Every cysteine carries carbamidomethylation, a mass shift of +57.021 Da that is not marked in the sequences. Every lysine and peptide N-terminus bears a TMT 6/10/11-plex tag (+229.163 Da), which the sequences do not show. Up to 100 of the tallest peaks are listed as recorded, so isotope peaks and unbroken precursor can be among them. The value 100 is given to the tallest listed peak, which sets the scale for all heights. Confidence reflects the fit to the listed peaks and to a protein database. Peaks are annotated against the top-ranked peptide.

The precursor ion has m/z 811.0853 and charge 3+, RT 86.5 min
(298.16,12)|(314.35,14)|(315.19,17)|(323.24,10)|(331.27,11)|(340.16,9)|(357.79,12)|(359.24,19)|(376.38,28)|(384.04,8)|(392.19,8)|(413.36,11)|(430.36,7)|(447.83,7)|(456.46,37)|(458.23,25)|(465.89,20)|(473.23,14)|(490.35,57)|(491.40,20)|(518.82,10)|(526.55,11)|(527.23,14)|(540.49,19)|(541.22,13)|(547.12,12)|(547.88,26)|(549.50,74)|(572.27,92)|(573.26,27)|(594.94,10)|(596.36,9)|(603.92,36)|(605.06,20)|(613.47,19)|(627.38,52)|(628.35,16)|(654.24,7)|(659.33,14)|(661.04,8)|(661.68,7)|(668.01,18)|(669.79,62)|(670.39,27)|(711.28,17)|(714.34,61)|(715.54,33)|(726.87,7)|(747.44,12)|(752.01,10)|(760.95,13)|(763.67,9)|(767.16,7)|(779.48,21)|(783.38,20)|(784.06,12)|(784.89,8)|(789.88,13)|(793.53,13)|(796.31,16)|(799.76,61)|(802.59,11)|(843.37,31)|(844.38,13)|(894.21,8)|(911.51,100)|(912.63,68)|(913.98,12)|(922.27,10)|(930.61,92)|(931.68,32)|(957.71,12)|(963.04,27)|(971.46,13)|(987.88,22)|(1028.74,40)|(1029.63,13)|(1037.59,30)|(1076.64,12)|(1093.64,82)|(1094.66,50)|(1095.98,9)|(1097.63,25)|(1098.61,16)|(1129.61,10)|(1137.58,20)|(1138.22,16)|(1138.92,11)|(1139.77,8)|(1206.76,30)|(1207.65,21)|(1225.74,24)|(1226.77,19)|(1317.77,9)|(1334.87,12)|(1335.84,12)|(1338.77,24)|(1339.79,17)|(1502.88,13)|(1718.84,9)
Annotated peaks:
911.51 → b6
572.27 → b3
930.61 → y6 or y13²⁺
1093.64 → y7
549.50 → b7²⁺
912.63 → b6 isotope
669.79 → b9²⁺
714.34 → y4
490.35 → y2
627.38 → y3
1094.66 → y7 isotope
1028.74 → b15²⁺
456.46 → b6²⁺
603.92 → y8²⁺
843.37 → y5
1206.76 → y8
376.38 → y1
573.26 → b3 isotope
1097.63 → b7
458.23 → b2
1225.74 → b8
1338.77 → b9
987.88 → y14²⁺
1207.65 → y8 isotope
465.89 → y6²⁺
491.40 → y2 isotope
783.38 → b5
359.24 → b1
1226.77 → b8 isotope
613.47 → b8²⁺
668.01 → y9²⁺
1339.79 → b9 isotope
628.35 → y3 isotope
1098.61 → b7 isotope
314.35 → y3²⁺
473.23 → y2-NH3
844.38 → y5 isotope
971.46 → b14²⁺
760.95 → y10²⁺
357.79 → y4²⁺
1335.84 → y9 isotope
1334.87 → y9
1076.64 → y7-NH3
331.27 → a1
661.04 → b9-H2O²⁺
392.19 → b5²⁺
430.36 → a2
Leading candidate: EVNPNQWQIYSESHNK
Probability correct: 99%
Competing matches: none
Mods: only the fixed ones
Chemical formula: C102[13C]8H165N27[15N]2O33
Precursor mass error: +0.3 ppm
Protein match: Fascin-like domain-containing protein (PAPYR_8497, A0ABQ8UF56)
Protein's organism: Paratrimastix pyriformis
Observed mass: 2430.234 Da
Cleavage: one end was not made by the enzyme
Order taken from the database: P4-N5

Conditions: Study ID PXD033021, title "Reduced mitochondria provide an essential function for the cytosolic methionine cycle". The specimen is from Paratrimastix pyriformis. Recorded for this sample: material: cells; tmt channels: differential centrifugation subcellular fractions (LOPIT). Enzyme used for proteolysis: trypsin. Fragmentation: CID; instrument: Orbitrap Fusion. Fragment tolerance: 0.5 m/z.